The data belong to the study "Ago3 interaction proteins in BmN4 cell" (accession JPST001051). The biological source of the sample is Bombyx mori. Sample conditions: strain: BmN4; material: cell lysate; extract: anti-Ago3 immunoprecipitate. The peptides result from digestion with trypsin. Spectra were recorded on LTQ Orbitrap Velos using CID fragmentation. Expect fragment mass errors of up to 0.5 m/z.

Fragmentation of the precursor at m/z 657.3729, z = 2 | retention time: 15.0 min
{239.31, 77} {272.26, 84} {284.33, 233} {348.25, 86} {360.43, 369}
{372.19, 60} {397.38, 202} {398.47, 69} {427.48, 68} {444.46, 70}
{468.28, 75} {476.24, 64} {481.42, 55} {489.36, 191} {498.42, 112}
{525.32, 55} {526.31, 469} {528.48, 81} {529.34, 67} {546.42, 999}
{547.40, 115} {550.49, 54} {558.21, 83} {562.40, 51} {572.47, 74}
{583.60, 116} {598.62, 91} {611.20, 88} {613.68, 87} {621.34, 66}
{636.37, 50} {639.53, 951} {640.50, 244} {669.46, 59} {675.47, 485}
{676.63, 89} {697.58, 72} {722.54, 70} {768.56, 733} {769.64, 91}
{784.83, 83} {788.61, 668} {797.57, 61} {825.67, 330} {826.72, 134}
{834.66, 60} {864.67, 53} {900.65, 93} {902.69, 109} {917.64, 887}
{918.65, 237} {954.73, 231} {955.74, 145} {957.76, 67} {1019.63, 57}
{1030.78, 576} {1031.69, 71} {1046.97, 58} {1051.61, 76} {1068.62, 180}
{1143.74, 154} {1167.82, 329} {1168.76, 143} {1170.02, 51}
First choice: AVILEIEGENVK
Assignment confidence: 99%
Share of listed intensity explained: 82%
Backbone bonds with an ion: 10 of 11
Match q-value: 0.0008
From protein: RING finger protein 17 (A0A8R2AQT8)
Observed mass: 1312.731 Da
Peak identities:
360.43 y3 +NVK
489.36 y4 +E
546.42 y5 +G
675.47 y6 +E
788.61 y7 +I
917.64 y8 +E
1030.78 y9 +L
1143.74 y10 +I
572.47 y10++
284.33 b3 +AVI
397.38 b4 +L
526.31 b5 +E
639.53 b6 +I
768.56 b7 +E
825.67 b8 +G
954.73 b9 +E
1068.62 b10 +N
1167.82 b11 +V
528.48 y5-H2O
900.65 y8-NH3
1051.61 b10-NH3
498.42 a5
797.57 a8
398.47 b4 M+1
547.40 y5 M+1
640.50 b6 M+1
676.63 y6 M+1
769.64 b7 M+1
826.72 b8 M+1
918.65 y8 M+1
955.74 b9 M+1
1031.69 y9 M+1
1168.76 b11 M+1